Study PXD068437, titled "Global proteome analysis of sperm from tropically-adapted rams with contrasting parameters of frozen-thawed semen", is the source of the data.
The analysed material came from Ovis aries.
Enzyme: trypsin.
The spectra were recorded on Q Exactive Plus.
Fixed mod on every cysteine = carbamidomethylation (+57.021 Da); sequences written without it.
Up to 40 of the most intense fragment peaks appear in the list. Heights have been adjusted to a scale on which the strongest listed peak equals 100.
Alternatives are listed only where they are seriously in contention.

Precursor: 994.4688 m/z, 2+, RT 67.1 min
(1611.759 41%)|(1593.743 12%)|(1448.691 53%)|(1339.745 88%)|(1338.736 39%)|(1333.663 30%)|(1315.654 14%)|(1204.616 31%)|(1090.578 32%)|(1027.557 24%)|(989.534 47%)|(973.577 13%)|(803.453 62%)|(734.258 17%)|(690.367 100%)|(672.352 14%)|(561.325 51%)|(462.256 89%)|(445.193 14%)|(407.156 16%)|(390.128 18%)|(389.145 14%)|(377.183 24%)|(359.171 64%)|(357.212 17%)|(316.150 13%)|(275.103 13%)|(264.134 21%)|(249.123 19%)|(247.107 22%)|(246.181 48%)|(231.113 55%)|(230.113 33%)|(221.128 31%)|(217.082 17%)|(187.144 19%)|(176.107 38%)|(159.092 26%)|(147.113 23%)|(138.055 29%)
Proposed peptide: FTQYDENTWIEVSEVK, very high, 99%
Error: +1.0 ppm; Explained intensity: 73%; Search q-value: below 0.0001
Assignments:
147.113: y1
246.181: y2
462.256: y4
561.325: y5
690.367: y6
803.453: y7
989.534: y8
1090.578: y9
1204.616: y10
1333.663: y11
1448.691: y12
1611.759: y13
249.123: b2
377.183: b3
357.212: y3-H2O
672.352: y6-H2O
1315.654: y11-H2O
1593.743: y13-H2O
231.113: b2-H2O
359.171: b3-H2O
221.128: a2
217.082: int(SE)
230.113: int(TQ)
316.150: int(EVS)
407.156: int(QYD)
445.193: int(EVSE)
159.092: W immonium